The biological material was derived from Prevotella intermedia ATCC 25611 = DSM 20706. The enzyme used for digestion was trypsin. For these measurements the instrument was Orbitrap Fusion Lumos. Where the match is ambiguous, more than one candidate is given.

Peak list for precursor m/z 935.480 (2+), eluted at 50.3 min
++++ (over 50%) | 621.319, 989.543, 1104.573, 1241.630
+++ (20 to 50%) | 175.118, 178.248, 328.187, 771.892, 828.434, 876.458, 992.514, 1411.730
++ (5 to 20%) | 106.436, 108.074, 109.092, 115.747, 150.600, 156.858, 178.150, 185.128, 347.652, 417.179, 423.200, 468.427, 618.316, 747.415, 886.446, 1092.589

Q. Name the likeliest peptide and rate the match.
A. VDLMGIHDIETMNLIR, probability 99%

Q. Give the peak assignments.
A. 175.118 is y1; 328.187 is b3; 417.179 is int. DLMG; 423.200 is int. GIHD; 621.319 is y10^2+; 747.415 is y6; 771.892 is y13^2+; 828.434 is y14^2+; 876.458 is y7; 989.543 is y8; 1104.573 is y9; 1241.630 is y10; 1411.730 is y12

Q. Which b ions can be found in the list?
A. b3.